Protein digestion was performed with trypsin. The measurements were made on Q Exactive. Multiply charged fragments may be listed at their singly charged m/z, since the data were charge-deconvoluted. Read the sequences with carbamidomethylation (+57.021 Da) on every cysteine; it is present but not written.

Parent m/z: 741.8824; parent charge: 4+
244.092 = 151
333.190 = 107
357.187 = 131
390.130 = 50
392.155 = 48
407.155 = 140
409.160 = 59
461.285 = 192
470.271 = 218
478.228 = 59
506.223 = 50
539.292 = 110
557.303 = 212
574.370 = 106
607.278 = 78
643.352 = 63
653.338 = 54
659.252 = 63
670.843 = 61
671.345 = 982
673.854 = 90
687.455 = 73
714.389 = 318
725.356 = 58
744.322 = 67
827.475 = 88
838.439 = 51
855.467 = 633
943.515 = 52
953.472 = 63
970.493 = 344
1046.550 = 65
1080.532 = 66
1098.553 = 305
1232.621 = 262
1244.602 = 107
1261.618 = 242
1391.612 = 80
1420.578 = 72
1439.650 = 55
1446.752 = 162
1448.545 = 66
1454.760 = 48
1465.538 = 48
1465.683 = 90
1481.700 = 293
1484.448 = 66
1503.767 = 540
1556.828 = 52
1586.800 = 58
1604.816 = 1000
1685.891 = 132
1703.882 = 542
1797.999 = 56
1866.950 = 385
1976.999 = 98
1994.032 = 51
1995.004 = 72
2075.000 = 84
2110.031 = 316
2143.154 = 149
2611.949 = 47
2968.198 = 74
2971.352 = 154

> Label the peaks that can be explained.
y2 at 333.19 | y3 at 461.29 | y4 at 574.37 | y5 at 687.46 | y8 at 1046.55 | y10 at 1232.62 | y12 at 1446.75 | y13 at 1503.77 | y14 at 1604.82 | y15 at 1703.88 | y16 at 1866.95 | y17 at 1995.00 | y18 at 2110.03 | b3 at 357.19 | b4 at 470.27 | b5 at 557.30 | b6 at 671.35 | b8 at 855.47 | b9 at 970.49 | b10 at 1098.55 | b11 at 1261.62 | y14-H2O at 1586.80 | y17-H2O at 1977.00 | b5-H2O at 539.29 | b6-H2O at 653.34 | b7-NH3 at 725.36 | b8-NH3 at 838.44 | b9-NH3 at 953.47 | b10-H2O at 1080.53 | a6 at 643.35 | a8 at 827.48 | int. DQ at 244.09 | int. DQY at 407.16 | int. DQYV at 506.22

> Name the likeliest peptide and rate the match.
1. RAEISNAIDQYVTGTIGEDEDLIKWK (confident)

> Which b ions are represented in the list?
b3, b4, b5, b6, b8, b9, b10 and b11.

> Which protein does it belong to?
Bifunctional purine biosynthesis protein ATIC (ATIC, P31939), residues 484 to 509.